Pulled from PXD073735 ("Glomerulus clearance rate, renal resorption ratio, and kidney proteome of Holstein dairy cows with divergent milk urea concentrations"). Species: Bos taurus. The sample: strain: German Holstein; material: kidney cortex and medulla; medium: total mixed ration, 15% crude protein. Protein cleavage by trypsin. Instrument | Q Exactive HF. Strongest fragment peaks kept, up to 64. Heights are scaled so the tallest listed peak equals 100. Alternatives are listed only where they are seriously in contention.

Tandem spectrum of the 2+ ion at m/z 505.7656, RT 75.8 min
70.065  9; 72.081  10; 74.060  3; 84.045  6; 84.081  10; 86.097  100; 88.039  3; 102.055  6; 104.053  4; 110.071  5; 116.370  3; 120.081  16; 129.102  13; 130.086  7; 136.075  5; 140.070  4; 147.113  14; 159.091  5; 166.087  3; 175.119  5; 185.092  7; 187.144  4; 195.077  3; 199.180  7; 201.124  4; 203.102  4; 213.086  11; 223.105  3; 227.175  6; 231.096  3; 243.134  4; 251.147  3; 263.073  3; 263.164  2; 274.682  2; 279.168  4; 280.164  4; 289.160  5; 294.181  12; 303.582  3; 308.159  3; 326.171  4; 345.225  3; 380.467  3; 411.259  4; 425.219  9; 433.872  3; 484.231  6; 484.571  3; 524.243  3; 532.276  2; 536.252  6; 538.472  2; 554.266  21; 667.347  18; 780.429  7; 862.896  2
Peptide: ETLLEMFK
P(correct): 99%
Modifications: none | Formula: C46H75N9O14S | Theoretical neutral mass: 1009.5154 Da | Precursor mass error: +1.2 ppm | Matched intensity: 68% | Bond coverage: 6 of 7 | Protein: Threonine--tRNA ligase 1, cytoplasmic (TARS1, Q3ZBV8) | Species: Bos taurus | Neutral mass: 1009.517 Da | Order not shown by the fragments: E1-T2
Peak labels: 74.06 imm. T; 84.05 imm. E-18; 84.08 imm. K-17; 86.10 imm. L/I; 102.06 a(1); 104.05 imm. M; 120.08 imm. F; 129.10 y(1)-18; 130.09 y(1)-17; 147.11 y(1); 199.18 int LL-28; 203.10 a(2); 213.09 b(2)-18; 227.18 int LL; 231.10 b(2); 243.13 int LE; 294.18 y(2); 326.17 b(3)-18; 425.22 y(3); 536.25 y(4)-18; 554.27 y(4); 667.35 y(5); 780.43 y(6)